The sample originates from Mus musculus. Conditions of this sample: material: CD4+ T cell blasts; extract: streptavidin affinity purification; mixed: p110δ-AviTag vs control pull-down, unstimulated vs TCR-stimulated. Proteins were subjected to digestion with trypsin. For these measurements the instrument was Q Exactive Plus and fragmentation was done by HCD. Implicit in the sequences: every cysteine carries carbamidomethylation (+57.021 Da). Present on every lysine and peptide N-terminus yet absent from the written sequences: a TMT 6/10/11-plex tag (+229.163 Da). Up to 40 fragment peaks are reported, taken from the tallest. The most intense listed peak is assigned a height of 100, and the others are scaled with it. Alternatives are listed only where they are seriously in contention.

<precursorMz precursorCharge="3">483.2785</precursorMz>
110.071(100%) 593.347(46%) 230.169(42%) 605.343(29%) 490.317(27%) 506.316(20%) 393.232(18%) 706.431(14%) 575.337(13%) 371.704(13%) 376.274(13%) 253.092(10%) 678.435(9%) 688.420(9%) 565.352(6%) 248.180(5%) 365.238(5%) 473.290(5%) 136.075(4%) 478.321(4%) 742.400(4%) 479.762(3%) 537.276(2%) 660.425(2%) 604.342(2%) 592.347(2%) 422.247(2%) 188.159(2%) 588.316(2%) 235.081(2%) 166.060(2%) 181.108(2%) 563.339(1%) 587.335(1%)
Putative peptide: YLSLHDNK
Est. probability: 99%
Modified residues: only the fixed ones
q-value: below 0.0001
Taxon: Mus musculus
Observed mass: 1446.814 Da
Peaks accounted for:
m/z 110.071: imm(H)
m/z 136.075: imm(Y)
m/z 230.169: intact tag
m/z 253.092: internal HD
m/z 365.238: a1
m/z 371.704: y4^2
m/z 376.274: y1
m/z 393.232: b1
m/z 422.247: b5^2
m/z 473.290: y2-NH3
m/z 478.321: a2
m/z 479.762: b6^2
m/z 490.317: y2
m/z 506.316: b2
m/z 565.352: a3
m/z 575.337: b3-H2O
m/z 587.335: y3-H2O
m/z 588.316: y3-NH3
m/z 593.347: b3
m/z 605.343: y3
m/z 678.435: a4
m/z 688.420: b4-H2O
m/z 706.431: b4
m/z 742.400: y4